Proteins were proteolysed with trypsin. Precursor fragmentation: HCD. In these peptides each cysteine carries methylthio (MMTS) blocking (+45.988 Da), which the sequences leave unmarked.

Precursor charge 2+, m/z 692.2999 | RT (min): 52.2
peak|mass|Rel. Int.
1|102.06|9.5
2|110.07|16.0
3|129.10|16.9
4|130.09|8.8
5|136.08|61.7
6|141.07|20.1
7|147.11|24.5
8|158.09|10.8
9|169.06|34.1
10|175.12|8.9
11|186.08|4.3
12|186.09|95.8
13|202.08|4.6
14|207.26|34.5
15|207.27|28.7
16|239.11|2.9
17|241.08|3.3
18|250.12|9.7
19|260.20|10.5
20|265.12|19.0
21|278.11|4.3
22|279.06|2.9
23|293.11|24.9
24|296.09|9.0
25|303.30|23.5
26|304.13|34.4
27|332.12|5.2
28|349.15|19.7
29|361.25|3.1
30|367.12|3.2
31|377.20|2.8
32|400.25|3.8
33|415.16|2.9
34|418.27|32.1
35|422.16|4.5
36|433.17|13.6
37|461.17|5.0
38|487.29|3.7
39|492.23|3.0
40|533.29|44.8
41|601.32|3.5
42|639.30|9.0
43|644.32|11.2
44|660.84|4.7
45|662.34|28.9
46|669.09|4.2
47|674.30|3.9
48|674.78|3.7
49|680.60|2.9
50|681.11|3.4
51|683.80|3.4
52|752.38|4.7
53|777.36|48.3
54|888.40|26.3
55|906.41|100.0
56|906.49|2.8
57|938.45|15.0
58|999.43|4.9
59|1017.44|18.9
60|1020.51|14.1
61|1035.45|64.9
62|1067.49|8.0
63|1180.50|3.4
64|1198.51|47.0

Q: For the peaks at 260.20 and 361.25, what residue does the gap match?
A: Delta = 101.05; match: threonine (T) (residue mass 101.05).

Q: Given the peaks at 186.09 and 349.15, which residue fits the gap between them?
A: gap=163.06; residue=tyrosine (Y); residue mass=163.06

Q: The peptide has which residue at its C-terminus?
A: Lysine [K].

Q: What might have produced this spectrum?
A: ANYEEDEN[Deamidated]GTIK
Probability: 0.99

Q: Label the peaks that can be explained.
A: 147.11 y1+ | 260.20 y2+ | 361.25 y3+ | 418.27 y4+ | 533.29 y5+ | 662.34 y6+ | 777.36 y7+ | 906.41 y8+ | 1035.45 y9+ | 1198.51 y10+ | 186.09 b2+ | 349.15 b3+ | 129.10 y1-H2O+ | 130.09 y1-NH3+ | 400.25 y4-H2O+ | 644.32 y6-H2O+ | 888.40 y8-H2O+ | 1017.44 y9-H2O+ | 1180.50 y10-H2O+ | 169.06 b2-NH3+ | 332.12 b3-NH3+ | 461.17 b4-NH3+ | 158.09 a2+ | 250.12 int(NY-CO) | 265.12 int(YE-CO) | 278.11 int(NY) | 293.11 int(YE) | 422.16 int(YEE) | 102.06 Imm-E | 136.08 Imm-Y

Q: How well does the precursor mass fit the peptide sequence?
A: The m/z calculates to 692.2992, so the error is +1.1 ppm.

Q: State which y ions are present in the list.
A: y1, y2, y3, y4, y5, y6, y7, y8, y9 and y10.

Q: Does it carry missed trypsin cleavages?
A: No missed cleavages.

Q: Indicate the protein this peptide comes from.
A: M-phase phosphoprotein 6 (Mphosph6, Q9D1Q1), residues 137 to 148.